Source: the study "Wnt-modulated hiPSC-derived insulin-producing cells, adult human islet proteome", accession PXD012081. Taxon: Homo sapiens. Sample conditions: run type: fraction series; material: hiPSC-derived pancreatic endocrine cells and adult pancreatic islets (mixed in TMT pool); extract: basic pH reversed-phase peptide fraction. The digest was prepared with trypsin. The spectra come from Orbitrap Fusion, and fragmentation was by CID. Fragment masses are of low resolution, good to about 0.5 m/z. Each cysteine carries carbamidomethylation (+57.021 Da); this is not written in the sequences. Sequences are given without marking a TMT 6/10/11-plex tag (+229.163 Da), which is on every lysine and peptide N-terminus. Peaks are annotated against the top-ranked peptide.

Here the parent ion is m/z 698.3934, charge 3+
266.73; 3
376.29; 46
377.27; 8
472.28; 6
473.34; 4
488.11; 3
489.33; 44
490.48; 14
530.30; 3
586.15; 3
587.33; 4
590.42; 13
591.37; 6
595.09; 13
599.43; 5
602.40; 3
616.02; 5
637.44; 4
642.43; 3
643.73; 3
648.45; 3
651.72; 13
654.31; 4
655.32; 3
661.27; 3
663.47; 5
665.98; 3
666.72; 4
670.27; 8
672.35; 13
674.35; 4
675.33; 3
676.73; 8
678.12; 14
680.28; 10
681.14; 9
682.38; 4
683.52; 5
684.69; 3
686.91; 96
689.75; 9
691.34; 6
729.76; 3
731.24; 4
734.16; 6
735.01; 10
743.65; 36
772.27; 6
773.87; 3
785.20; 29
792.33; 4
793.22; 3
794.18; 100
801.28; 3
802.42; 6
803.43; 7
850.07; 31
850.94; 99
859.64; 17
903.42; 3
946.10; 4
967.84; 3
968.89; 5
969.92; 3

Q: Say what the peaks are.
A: 794.18 -> b12-H2O++, 376.29 -> y1, 489.33 -> y2, 743.65 -> b11-H2O++, 859.64 -> b13++, 490.48 -> y2 M+1, 595.09 -> b8++, 651.72 -> b9++, 590.42 -> y3, 672.35 -> a4, 377.27 -> y1 M+1, 691.34 -> y4, 591.37 -> y3 M+1, 587.33 -> b3

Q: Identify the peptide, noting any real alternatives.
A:
1) EEVLTEEELTTTLK [confident, 99%]